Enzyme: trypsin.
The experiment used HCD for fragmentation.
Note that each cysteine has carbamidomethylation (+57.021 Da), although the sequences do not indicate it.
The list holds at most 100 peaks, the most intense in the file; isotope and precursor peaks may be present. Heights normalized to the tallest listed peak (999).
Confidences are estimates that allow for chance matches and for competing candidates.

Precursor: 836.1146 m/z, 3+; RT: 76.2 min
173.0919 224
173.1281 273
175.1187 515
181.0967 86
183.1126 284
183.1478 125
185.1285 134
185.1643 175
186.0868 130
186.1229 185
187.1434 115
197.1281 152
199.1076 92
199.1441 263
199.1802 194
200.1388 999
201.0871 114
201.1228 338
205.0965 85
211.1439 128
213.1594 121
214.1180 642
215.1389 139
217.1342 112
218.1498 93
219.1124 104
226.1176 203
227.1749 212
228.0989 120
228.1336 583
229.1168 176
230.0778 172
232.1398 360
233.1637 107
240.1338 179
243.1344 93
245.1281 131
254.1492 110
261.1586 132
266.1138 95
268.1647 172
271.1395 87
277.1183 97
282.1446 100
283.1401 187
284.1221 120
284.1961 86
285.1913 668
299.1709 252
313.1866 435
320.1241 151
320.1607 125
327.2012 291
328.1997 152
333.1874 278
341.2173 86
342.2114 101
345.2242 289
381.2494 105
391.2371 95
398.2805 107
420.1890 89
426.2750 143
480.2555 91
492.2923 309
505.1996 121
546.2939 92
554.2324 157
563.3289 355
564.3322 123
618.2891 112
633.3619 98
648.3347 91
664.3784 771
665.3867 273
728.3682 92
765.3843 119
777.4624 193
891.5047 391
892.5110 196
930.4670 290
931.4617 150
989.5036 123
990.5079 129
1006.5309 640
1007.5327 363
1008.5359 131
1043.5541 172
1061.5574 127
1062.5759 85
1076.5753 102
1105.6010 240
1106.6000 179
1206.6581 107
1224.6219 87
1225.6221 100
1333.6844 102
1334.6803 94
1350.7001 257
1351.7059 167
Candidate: VGGVIGQGFDIIGSTVDNLTAFLGR [50%]; VGGVIGQGFDILGSTVDNLTAFLGR [50%]
Leucine and isoleucine cannot be told apart here.
Observed mass: 2505.322 Da
Peak annotations (best match): 175.1187 y1 +R; 232.1398 y2 +G; 345.2242 y3 +L; 492.2923 y4 +F; 563.3289 y5 +A; 664.3784 y6 +T; 777.4624 y7 +L; 891.5047 y8 +N; 1006.5309 y9 +D; 1105.6010 y10 +V; 1350.7001 y13 +GST; 214.1180 b3 +VGG; 313.1866 b4 +V; 426.2750 b5 +I; 930.4670 b10; 1043.5541 b11 +I; 328.1997 y3-17; 989.5036 y9-17; 1333.6844 y13-17; 186.1229 a3; 285.1913 a4; 284.1961 int. IIG; 299.1709 int. IGQ; 320.1241 int. GFD; 320.1607 int. TAF; 327.2012 int. GGVI; 564.3322 y5 isotope; 665.3867 y6 isotope; 892.5110 y8 isotope; 990.5079 y9-17 isotope; 1007.5327 y9 isotope; 1008.5359 y9 2nd isotope; 1106.6000 y10 isotope; 1334.6803 y13-17 isotope; 1351.7059 y13 isotope